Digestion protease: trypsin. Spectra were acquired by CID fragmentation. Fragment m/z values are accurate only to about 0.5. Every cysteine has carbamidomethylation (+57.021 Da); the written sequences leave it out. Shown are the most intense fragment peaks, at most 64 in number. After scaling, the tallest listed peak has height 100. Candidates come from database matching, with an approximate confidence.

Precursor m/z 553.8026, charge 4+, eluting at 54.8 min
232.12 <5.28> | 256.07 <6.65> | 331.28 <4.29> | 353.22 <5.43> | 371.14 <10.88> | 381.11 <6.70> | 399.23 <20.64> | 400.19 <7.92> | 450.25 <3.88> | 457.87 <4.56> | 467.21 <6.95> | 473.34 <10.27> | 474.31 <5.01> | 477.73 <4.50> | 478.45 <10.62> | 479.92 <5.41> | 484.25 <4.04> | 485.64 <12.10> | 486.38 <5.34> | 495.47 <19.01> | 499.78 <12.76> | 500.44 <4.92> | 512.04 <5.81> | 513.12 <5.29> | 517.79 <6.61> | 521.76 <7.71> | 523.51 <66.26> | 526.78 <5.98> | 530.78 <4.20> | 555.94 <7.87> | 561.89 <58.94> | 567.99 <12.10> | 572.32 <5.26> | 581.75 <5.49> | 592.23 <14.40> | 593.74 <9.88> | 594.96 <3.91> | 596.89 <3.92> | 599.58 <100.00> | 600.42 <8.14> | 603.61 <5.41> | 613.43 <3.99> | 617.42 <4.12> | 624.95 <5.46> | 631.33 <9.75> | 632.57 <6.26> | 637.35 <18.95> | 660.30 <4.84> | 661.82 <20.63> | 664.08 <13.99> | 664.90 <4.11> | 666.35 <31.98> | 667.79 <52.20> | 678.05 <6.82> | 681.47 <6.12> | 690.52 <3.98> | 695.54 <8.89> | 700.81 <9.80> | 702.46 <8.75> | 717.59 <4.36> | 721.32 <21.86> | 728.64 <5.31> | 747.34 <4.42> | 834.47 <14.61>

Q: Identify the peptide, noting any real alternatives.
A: ESSLIDLKEHASSLASAGLKR [very high, 99%]

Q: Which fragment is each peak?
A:
473.34 y4
631.33 y6
702.46 y7
495.47 y10 2+
530.78 y11 2+
664.08 y13 2+
523.51 y15 3+
561.89 y16 3+
666.35 y19 3+
613.43 y6-H2O
567.99 b10-H2O 2+
399.23 b4-H2O or y3-NH3
599.58 y12 2+ or y17 3+
637.35 y18 3+ or b19 3+

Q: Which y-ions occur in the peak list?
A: y4, y6, y7, y10, y11, y13, y15, y16 and y19.